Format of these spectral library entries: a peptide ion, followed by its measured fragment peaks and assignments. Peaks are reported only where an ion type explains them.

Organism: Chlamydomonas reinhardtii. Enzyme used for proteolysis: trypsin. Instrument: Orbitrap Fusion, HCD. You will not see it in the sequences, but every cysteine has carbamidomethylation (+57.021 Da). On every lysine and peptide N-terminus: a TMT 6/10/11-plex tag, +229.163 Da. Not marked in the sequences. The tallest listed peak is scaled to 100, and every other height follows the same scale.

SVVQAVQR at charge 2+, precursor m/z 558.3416
112.09 4 imm R-NH3
158.09 6 y(1)-NH3
175.12 55 y(1)
228.13 6 int. VQ
230.17 41 cleaved tag
286.15 28 y(2)-NH3
289.21 7 a(1)
303.18 6 y(2)
317.20 25 b(1)
385.22 5 y(3)-NH3
388.28 9 a(2)
402.25 4 y(3)
416.27 28 b(2)
473.28 7 y(4)
487.34 4 a(3)
515.34 35 b(3)
549.34 28 precursor-H2O^2
584.32 4 y(5)-NH3
601.34 15 y(5)
643.40 56 b(4)
686.45 5 a(5)
697.42 4 b(5)-NH3
700.41 32 y(6)
714.44 100 b(5)
785.51 8 a(6)
799.48 30 y(7)
813.51 67 b(6)
913.57 5 a(7)
941.56 27 b(7)
Estimated probability: 99%

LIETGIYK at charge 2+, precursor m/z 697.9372
136.08 3 imm Y
230.17 100 cleaved tag
315.26 37 a(1)
343.25 97 b(1)
376.28 45 y(1)
428.34 11 a(2)
456.34 53 b(2)
539.34 60 y(2)
557.39 11 a(3)
585.38 62 b(3)
652.42 14 y(3)
658.44 6 a(4)
686.43 30 b(4)
688.93 31 precursor-H2O^2
709.45 51 y(4)
743.45 36 b(5)
792.48 3 y(5)-H2O
810.49 74 y(5)
828.54 15 a(6)
856.54 48 b(6)
921.53 10 y(6)-H2O
939.54 80 y(6)
991.61 3 a(7)
1019.60 27 b(7)
1052.62 99 y(7)
Estimated probability: 99%

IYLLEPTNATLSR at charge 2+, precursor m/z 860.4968
158.09 3 y(1)-NH3
175.12 17 y(1)
230.17 72 cleaved tag
245.12 6 y(2)-NH3
249.16 3 int. YL-CO
262.15 4 y(2)
277.15 3 int. YL
295.14 3 int. PTN-H2O
313.15 4 int. PTN
315.26 43 a(1)
343.25 75 b(1)
358.21 4 y(3)-NH3
375.23 3 y(3)
384.19 3 int. PTNA
476.29 4 y(4)
478.32 8 a(2)
485.24 3 int. PTNAT
506.32 61 b(2)
547.32 4 y(5)
591.41 9 a(3)
619.40 61 b(3)
644.34 4 y(6)-NH3
661.37 4 y(6)
704.49 4 a(4)
732.49 49 b(4)
762.41 3 y(7)
841.45 5 y(8)-H2O
842.45 10 y(8)-NH3
851.49 26 precursor-H2O^2
970.49 6 y(9)-H2O
988.51 52 y(9)
1059.63 7 b(7)
1101.59 67 y(10)
1173.67 5 b(8)
1214.68 48 y(11)
1244.71 5 b(9)
1327.75 4 b(10)-H2O
1345.75 5 b(10)
1359.72 3 y(12)-H2O
1360.73 3 y(12)-H2O iso1
1377.74 100 y(12)
Estimated probability: 99%

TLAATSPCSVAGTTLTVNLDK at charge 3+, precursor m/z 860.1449
185.09 5 int. SP
230.10 4 int. PC-CO
230.17 12 cleaved tag
258.09 8 int. PC
327.11 10 int. SPC-H2O
345.12 6 int. SPC
376.28 35 y(1)
444.30 7 b(2)
491.30 33 y(2)
515.34 12 b(3)
586.38 21 b(4)
604.39 17 y(3)
669.41 4 b(5)-H2O
687.42 32 b(5)
701.40 5 y(4)-NH3
718.43 71 y(4)
756.45 28 b(6)-H2O
774.46 100 b(6)
817.50 35 y(5)
900.54 4 y(6)-H2O
901.52 4 y(6)-NH3
918.55 56 y(6)
1031.63 25 y(7)
1100.57 16 b(9)-H2O
1118.58 20 b(9)
1132.69 15 y(8)
1189.65 4 a(10)
1199.63 6 b(10)-H2O
1217.64 22 b(10)
1233.72 6 y(9)
1272.73 5 y(10)-H2O
1288.68 18 b(11)
1290.74 20 y(10)
1343.77 4 y(11)-H2O
1344.76 6 y(11)-NH3
1361.78 12 y(11)
1446.75 4 b(13)
Estimated probability: 99%

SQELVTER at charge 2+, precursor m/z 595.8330
102.06 3 imm E
112.09 6 imm R-NH3
157.11 3 y(1)-H2O
158.09 12 y(1)-NH3
175.12 100 y(1)
203.10 6 int. TE-CO
230.17 38 cleaved tag
231.10 14 int. TE
287.14 12 y(2)-NH3
289.21 7 a(1)
304.16 7 y(2)
317.20 17 b(1)
388.18 24 y(3)-NH3
405.21 10 y(3)
417.27 4 a(2)
445.26 15 b(2)
487.25 4 y(4)-NH3
504.28 8 y(4)
546.31 10 a(3)
574.31 74 b(3)
586.83 33 precursor-H2O^2
617.36 24 y(5)
659.40 6 a(4)
687.39 62 b(4)
746.41 8 y(6)
758.46 5 a(5)
786.46 42 b(5)
869.50 7 b(6)-H2O
874.47 10 y(7)
887.51 14 b(6)
998.54 5 b(7)-H2O
1016.55 15 b(7)
Estimated probability: 99%

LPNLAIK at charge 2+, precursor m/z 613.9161
230.17 67 cleaved tag
315.26 31 a(1)
343.25 73 b(1)
376.28 49 y(1)
489.36 19 y(2)
560.40 16 y(3)
667.44 6 b(4)
673.48 9 y(4)
738.48 8 b(5)
851.55 5 b(6)
884.58 100 y(6)
Estimated probability: 95%